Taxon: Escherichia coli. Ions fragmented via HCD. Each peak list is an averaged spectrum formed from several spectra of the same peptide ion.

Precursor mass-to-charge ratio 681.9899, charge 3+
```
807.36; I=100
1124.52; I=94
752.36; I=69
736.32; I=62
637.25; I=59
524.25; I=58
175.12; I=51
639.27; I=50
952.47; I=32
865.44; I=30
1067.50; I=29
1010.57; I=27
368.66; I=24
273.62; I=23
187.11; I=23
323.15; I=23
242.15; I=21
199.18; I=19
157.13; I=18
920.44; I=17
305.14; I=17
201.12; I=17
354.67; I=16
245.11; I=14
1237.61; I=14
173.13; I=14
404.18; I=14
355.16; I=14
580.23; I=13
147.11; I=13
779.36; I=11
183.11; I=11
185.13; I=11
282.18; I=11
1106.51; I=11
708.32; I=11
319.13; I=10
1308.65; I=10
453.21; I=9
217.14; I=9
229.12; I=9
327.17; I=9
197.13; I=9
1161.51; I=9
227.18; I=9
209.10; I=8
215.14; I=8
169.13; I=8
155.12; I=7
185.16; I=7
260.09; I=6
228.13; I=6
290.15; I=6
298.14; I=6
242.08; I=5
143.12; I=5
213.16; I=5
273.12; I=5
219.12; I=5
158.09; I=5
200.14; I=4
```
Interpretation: HANPC(+57.02)GVAIGN(+0.98)SILDAYDR
Confidence: confident
Modified residues: carbamidomethylation on C5 and deamidation on N11 | Species: Escherichia coli
Fragment assignments: 157.13 = internal-AI-CO | 158.09 = y1-NH3+ | 173.13 = internal-SI-CO | 175.12 = y1+ | 183.11 = internal-SI-H2O | 185.13 = internal-AI | 199.18 = internal-IL-CO | 201.12 = internal-SI | 209.10 = b2+ | 227.18 = internal-IL | 228.13 = internal-GVA | 229.12 = internal-LD | 242.08 = internal-GN(+0.98)S-H2O | 242.15 = internal-AIG | 260.09 = internal-GN(+0.98)S | 273.12 = y2-NH3+ | 290.15 = y2+ | 305.14 = b3-H2O+ | 319.13 = b6++ | 323.15 = b3+ | 368.66 = b7++ | 404.18 = b8++ | 453.21 = y3+ | 524.25 = y4+ | 580.23 = b5+ | 637.25 = b6+ | 639.27 = y5+ | 708.32 = a7+ | 736.32 = b7+ | 752.36 = y6+ | 779.36 = a8+ | 807.36 = b8+ | 865.44 = y7+ | 920.44 = b9+ | 952.47 = y8+ | 1067.50 = y9+ | 1106.51 = y10-H2O+ | 1124.52 = y10+ | 1161.51 = b12-H2O+ | 1237.61 = y11+ | 1308.65 = y12+